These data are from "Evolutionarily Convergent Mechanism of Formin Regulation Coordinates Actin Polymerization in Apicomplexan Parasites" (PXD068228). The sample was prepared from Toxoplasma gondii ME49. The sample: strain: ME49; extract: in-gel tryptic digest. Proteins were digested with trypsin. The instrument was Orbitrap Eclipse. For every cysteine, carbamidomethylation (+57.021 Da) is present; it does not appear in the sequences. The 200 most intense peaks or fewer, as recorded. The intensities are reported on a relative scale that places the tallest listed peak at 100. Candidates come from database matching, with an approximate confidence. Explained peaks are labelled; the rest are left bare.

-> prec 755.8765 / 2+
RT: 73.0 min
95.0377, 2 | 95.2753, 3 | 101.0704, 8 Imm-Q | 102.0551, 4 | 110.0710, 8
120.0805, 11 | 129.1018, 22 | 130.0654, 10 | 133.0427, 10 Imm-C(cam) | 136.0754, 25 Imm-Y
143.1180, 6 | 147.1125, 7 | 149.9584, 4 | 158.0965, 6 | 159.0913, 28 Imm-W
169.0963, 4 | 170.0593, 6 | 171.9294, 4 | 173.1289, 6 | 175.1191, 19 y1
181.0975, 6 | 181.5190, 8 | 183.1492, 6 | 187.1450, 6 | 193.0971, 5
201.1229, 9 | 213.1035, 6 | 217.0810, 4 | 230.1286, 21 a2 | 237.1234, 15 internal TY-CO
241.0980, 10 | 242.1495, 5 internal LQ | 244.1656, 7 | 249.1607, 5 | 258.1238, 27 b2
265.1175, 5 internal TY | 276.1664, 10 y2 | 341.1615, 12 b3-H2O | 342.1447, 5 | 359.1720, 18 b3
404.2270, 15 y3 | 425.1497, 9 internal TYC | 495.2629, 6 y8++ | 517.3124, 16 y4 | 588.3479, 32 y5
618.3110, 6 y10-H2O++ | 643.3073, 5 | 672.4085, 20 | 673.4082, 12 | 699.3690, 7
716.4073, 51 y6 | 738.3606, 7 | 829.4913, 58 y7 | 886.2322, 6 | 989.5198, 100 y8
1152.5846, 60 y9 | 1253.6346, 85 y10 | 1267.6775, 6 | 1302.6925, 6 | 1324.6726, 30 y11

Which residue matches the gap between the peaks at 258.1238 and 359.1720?
Subtraction gives 101.0482, which matches the residue mass of threonine (T) (101.0477).

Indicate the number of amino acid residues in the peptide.
The peptide has 12 residues.

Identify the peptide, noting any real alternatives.
WATYCLQALQTR - 99%

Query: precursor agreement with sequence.
Calculated m/z: 755.8772; error: -0.9 ppm.